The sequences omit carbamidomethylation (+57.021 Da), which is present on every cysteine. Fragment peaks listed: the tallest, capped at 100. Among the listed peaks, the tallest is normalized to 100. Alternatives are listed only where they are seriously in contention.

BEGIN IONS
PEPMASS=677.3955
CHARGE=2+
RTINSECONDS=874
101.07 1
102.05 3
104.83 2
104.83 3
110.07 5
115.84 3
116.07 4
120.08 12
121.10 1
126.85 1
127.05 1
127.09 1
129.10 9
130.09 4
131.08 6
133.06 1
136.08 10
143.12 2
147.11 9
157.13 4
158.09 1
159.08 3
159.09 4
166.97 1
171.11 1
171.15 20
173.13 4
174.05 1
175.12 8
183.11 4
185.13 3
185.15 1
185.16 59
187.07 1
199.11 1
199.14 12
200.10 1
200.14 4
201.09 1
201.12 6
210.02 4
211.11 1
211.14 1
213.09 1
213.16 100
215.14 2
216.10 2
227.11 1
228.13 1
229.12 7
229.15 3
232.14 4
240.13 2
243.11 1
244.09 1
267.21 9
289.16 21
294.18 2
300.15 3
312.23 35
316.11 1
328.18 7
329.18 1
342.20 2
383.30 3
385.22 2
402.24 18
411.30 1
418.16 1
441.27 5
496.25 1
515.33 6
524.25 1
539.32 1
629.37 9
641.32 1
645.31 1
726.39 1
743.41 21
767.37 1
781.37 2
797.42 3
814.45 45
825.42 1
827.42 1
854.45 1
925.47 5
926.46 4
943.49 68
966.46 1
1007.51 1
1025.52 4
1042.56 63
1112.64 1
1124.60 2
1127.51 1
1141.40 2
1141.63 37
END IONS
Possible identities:
  VLVVEANNIIGGR (firm)
PTMs: none; Chemical formula: C59H104N18O18; Precursor mass error: -0.8 ppm; Share of listed intensity explained: 78%; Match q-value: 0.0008; Observed mass: 1352.776 Da; Residues the ladder does not order: V1-L2
Peak assignments: 102.05 (imm. E) | 143.12 (int(IG-28)) | 158.09 (y_1-17) | 171.11 (int(IG)) | 171.15 (int(VV-28)) | 175.12 (y_1) | 185.16 (a_2) | 199.14 (int(VV)) | 200.14 (int(NI-28)) | 201.09 (int(EA)) | 201.12 (int(VE-28)) | 211.11 (int(VE-18)) | 213.16 (b_2) | 228.13 (int(NI)) | 229.12 (int(VE)) | 232.14 (y_2) | 289.16 (y_3) | 300.15 (int(VEA)) | 312.23 (b_3) | 328.18 (int(VVE)) | 383.30 (a_4) | 385.22 (y_4-17) | 402.24 (y_4) | 411.30 (b_4) | 441.27 (int(LVVE)) | 515.33 (y_5) | 629.37 (y_6) | 726.39 (y_7-17) | 743.41 (y_7) | 797.42 (y_8-17) | 814.45 (y_8) | 926.46 (y_9-17) | 943.49 (y_9) | 1042.56 (y_10) | 1124.60 (y_11-17) | 1141.63 (y_11)

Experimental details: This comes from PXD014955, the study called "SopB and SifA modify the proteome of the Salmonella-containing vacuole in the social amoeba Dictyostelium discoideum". The study covers Dictyostelium discoideum and Salmonella enterica subsp. enterica serovar Typhimurium str. 14028S. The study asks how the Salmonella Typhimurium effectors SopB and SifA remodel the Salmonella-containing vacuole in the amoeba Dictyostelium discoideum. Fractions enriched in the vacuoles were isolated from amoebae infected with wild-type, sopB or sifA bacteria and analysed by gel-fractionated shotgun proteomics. The protein sample was treated with trypsin for digestion. The mass spectrometer used was Q Exactive, with HCD as the fragmentation method.